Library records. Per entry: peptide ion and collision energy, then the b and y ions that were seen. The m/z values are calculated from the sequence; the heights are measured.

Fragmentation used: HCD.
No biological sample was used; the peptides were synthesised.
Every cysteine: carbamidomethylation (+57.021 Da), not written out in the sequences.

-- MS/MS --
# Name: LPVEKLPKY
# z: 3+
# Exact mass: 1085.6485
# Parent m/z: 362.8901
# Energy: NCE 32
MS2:
182.081 : 0.16 [y1]
204.118 : 0.04 [y3++]
211.144 : 0.07 [b2]
284.179 : 0.06 [b5++]
310.176 : 0.28 [y2]
310.213 : 0.02 [b3]
324.708 : 0.01 [y5++]
407.229 : 1.00 [y3]
438.763 : 0.05 [y7++]
439.255 : 0.07 [b4]
453.295 : 0.02 [b8++]
487.289 : 0.16 [y8++]
520.313 : 0.13 [y4]
567.350 : 0.20 [b5]
648.408 : 0.09 [y5]
777.451 : 0.21 [y6]
876.519 : 0.13 [y7]

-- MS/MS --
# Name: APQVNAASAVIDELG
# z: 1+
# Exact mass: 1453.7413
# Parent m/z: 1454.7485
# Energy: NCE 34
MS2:
169.097 : 0.05 [b2]
297.156 : 0.49 [b3]
396.224 : 0.65 [b4]
510.267 : 1.00 [b5]
581.304 : 0.94 [b6]
652.341 : 0.38 [b7]
739.373 : 0.29 [b8]
810.410 : 0.39 [b9]
909.479 : 0.35 [b10]

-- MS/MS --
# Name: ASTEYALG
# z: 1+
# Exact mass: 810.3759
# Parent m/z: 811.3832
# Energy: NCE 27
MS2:
389.167 : 0.28 [b4]
423.224 : 0.26 [y4]
552.230 : 0.32 [b5]
623.267 : 1.00 [b6]
736.351 : 0.74 [b7]

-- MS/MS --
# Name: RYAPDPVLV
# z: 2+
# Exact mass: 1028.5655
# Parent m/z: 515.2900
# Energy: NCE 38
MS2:
118.086 : 0.04 [y1]
231.170 : 0.16 [y2]
350.674 : 0.04 [b6++]
391.209 : 0.08 [b3]
488.262 : 0.02 [b4]
603.289 : 1.00 [b5]
700.341 : 0.19 [b6]
799.410 : 0.26 [b7]
912.494 : 0.02 [b8]

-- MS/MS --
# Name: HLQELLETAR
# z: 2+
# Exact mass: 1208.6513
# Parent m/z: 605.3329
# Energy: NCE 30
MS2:
175.119 : 0.05 [y1]
251.150 : 0.64 [b2]
347.204 : 0.06 [y3]
379.209 : 0.04 [b3]
476.246 : 0.05 [y4]
480.261 : 0.01 [y8++]
508.251 : 0.05 [b4]
536.803 : 0.01 [y9++]
589.330 : 0.10 [y5]
621.336 : 0.04 [b5]
734.420 : 0.02 [b6]
831.457 : 0.30 [y7]
863.462 : 0.02 [b7]
959.516 : 1.00 [y8]
1035.547 : 0.01 [b9]
1072.600 : 0.37 [y9]

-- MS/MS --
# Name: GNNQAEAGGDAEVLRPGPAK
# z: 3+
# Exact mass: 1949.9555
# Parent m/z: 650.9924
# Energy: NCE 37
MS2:
147.113 : 0.20 [y1]
172.072 : 0.37 [b2]
218.150 : 0.02 [y2]
286.115 : 0.17 [b3]
315.203 : 0.14 [y3]
372.224 : 0.10 [y4]
414.173 : 0.08 [b4]
419.269 : 0.12 [y8++]
469.277 : 0.75 [y5]
483.790 : 0.08 [y9++]
485.210 : 0.03 [b5]
519.309 : 0.33 [y10++]
576.822 : 0.11 [y11++]
605.333 : 0.17 [y12++]
625.378 : 0.53 [y6]
633.844 : 0.62 [y13++]
669.362 : 0.71 [y14++]
733.884 : 0.27 [y15++]
738.462 : 1.00 [y7]
769.402 : 0.22 [y16++]
837.531 : 0.93 [y8]
966.573 : 0.79 [y9]
1037.610 : 0.58 [y10]
1152.637 : 0.22 [y11]
1209.659 : 0.26 [y12]
1266.680 : 0.48 [y13]
1337.717 : 0.24 [y14]
1466.760 : 0.04 [y15]

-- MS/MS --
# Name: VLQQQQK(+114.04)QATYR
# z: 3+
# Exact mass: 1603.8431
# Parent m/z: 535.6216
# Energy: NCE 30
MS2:
175.119 : 0.17 [y1]
213.160 : 0.44 [b2]
338.182 : 0.21 [y2]
341.218 : 0.13 [b3]
439.230 : 0.53 [y3]
440.735 : 0.25 [y6++]
469.277 : 0.05 [b4]
484.270 : 0.04 [b7++]
504.765 : 0.11 [y7++]
510.267 : 0.88 [y4]
568.794 : 0.12 [y8++]
597.336 : 0.06 [b5]
632.823 : 0.15 [y9++]
638.326 : 1.00 [y5]
696.853 : 0.34 [y10++]
725.394 : 0.08 [b6]
753.395 : 0.37 [y11++]
880.464 : 0.38 [y6]
967.532 : 0.04 [b7]
1008.522 : 0.20 [y7]
1136.581 : 0.17 [y8]
1264.639 : 0.04 [y9]

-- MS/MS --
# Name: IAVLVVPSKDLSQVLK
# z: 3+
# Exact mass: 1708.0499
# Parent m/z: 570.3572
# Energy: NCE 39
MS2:
147.113 : 0.18 [y1]
185.128 : 0.97 [b2]
260.197 : 0.21 [y2]
284.197 : 0.74 [b3]
359.265 : 0.06 [y3]
397.281 : 0.04 [b4]
465.785 : 0.07 [y8++]
487.324 : 0.07 [y4]
496.349 : 0.02 [b5]
509.301 : 0.10 [y9++]
557.827 : 0.79 [y10++]
574.356 : 0.21 [y5]
607.361 : 0.16 [y11++]
656.895 : 0.01 [y12++]
687.440 : 0.16 [y6]
713.437 : 0.04 [y13++]
762.972 : 0.02 [y14++]
802.467 : 0.26 [y7]
930.562 : 0.13 [y8]
1017.594 : 0.22 [y9]
1114.647 : 1.00 [y10]
1213.715 : 0.13 [y11]
1312.783 : 0.05 [y12]

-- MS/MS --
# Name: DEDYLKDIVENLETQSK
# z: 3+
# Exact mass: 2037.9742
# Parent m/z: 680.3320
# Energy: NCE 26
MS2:
147.113 : 0.04 [y1]
234.145 : 0.14 [y2]
245.077 : 0.37 [b2]
353.193 : 0.07 [y6++]
360.104 : 0.29 [b3]
362.203 : 0.08 [y3]
410.214 : 0.08 [y7++]
440.190 : 0.03 [b7++]
463.251 : 0.45 [y4]
474.735 : 0.08 [y8++]
496.732 : 0.07 [b8++]
523.167 : 0.15 [b4]
524.269 : 0.05 [y9++]
546.266 : 0.07 [b9++]
592.294 : 1.00 [y5]
610.788 : 0.09 [b10++]
636.251 : 0.16 [b5]
667.809 : 0.12 [b11++]
702.372 : 0.18 [y12++]
705.378 : 0.38 [y6]
724.351 : 0.13 [b12++]
758.914 : 0.22 [y13++]
764.346 : 0.03 [b6]
819.421 : 0.62 [y7]
839.396 : 0.01 [b14++]
840.446 : 0.17 [y14++]
879.373 : 0.36 [b7]
897.960 : 0.51 [y15++]
948.463 : 0.57 [y8]
992.457 : 0.75 [b8]
1047.532 : 0.08 [y9]
1091.526 : 0.37 [b9]
1220.568 : 0.13 [b10]
1275.643 : 0.02 [y11]
1334.611 : 0.12 [b11]

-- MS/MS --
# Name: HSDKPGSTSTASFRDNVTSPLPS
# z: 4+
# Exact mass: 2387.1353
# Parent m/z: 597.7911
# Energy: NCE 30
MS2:
203.103 : 1.00 [y2]
225.098 : 0.02 [b2]
340.125 : 0.02 [b3]
468.220 : 0.02 [b4]
499.731 : 0.01 [b10++]
535.249 : 0.01 [b11++]
563.592 : 0.05 [b16+++]
596.615 : 0.07 [b17+++]
630.298 : 0.09 [b18+++]
659.308 : 0.13 [b19+++]
691.659 : 0.01 [b20+++]
844.885 : 0.02 [b16++]
894.419 : 0.04 [b17++]
944.943 : 0.03 [b18++]
988.459 : 0.15 [b19++]